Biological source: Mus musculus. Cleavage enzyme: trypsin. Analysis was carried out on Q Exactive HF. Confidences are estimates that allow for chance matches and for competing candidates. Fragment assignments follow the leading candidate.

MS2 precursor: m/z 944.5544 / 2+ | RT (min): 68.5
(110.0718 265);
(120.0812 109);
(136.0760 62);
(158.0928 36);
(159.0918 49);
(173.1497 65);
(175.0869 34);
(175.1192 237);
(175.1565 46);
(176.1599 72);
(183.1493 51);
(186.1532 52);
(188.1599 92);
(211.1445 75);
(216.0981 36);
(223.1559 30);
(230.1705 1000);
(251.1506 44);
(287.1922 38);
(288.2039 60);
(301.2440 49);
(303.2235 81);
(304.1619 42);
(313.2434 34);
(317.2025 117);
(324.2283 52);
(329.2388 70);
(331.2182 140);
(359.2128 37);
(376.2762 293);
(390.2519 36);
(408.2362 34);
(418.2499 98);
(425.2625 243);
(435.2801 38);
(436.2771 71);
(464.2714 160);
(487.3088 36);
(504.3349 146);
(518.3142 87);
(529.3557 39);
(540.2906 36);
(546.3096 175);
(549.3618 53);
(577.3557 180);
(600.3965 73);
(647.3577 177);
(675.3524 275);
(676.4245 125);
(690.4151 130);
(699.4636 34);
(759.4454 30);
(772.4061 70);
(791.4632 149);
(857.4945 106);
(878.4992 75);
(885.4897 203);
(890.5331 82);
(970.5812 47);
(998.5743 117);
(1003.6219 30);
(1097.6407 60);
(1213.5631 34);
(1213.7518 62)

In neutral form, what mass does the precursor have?
It comes to 1887.094 Da, via (m/z − 1.00728) × 2.

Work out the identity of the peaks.
159.0918: imm(W); 230.1705: cleaved tag; 303.2235: a1; 324.2283: internal PLI; 331.2182: b1; 376.2762: y1; 390.2519: a2; 418.2499: b2; 487.3088: y2-17; 504.3349: y2; 518.3142: a3; 546.3096: b3; 647.3577: a4; 675.3524: b4; 690.4151: y3; 772.4061: b5; 791.4632: y4; 857.4945: a6; 885.4897: b6; 890.5331: y5; 970.5812: a7; 998.5743: b7; 1003.6219: y6; 1097.6407: b8; 1213.7518: y8

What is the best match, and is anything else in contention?
[TMT6plex]-TSQEPLIVTWQK[TMT6plex], probability 99%

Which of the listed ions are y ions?
y1, y2, y3, y4, y5, y6 and y8.